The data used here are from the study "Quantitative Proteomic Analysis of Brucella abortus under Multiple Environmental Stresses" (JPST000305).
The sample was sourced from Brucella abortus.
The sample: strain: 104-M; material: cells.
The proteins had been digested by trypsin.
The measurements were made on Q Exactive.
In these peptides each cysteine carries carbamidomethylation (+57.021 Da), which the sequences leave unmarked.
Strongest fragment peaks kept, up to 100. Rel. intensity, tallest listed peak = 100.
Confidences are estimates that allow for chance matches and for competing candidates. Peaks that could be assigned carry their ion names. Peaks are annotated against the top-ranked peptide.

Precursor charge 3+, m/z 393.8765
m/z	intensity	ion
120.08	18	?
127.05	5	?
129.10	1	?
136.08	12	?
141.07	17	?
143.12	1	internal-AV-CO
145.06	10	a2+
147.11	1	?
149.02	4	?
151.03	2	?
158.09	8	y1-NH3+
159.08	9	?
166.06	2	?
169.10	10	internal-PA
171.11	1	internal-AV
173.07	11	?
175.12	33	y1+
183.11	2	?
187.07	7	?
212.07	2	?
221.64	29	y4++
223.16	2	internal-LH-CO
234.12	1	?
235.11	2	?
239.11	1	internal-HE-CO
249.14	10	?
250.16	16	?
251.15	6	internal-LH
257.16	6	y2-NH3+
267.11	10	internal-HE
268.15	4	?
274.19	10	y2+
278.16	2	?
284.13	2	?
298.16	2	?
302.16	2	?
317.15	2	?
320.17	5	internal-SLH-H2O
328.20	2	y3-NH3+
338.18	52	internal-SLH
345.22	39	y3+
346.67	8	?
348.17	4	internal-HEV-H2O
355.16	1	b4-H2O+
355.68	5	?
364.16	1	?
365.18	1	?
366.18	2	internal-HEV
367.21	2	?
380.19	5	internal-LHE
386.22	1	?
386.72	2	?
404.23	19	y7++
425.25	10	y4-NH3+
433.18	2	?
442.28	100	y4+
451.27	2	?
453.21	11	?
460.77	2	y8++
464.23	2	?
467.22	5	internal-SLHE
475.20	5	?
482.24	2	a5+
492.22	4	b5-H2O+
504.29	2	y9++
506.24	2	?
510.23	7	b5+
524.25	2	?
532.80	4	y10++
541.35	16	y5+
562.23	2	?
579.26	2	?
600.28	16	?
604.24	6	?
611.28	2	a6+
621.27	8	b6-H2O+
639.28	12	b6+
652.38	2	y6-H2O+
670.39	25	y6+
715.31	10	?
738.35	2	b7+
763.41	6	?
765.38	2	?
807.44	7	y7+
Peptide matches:
#1 DGSLHEVPAVR (prob. 0.99)
Mods: none
Molecular formula: C50H82N16O17
Share of listed intensity explained: 68%
Cleavages seen: 10 of 10
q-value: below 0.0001
Species: Brucella abortus
Stretches of unproven order: none